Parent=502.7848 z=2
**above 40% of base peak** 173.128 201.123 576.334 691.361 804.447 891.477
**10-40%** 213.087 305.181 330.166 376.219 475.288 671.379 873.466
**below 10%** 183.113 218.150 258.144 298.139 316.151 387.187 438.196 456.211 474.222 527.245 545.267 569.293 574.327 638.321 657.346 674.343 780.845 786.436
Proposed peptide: ISLN(deam)TVASAK (confidence 99%)
Precursor error: +0.1 ppm; Share of listed intensity explained: 88%; Neutral mass: 1003.555 Da
Peak assignments: y7 at 691.361, a2 at 173.128, y9 at 891.477, y8 at 804.447, b2 at 201.123, y6 at 576.334, y3 at 305.181, y4 at 376.219, y5 at 475.288, LN(deam)T internal at 330.166, y9-H2O at 873.466, b2-H2O at 183.113, N(deam)TVA internal at 387.187, SLN(deam)-H2O internal at 298.139, y2 at 218.150, SLN(deam) internal at 316.151, VAS internal at 258.144, y8-H2O at 786.436

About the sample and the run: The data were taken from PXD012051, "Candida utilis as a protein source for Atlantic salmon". The sample derives from Salmo salar. The sample: material: blood plasma. Digested with trypsin. Source instrument: Q Exactive.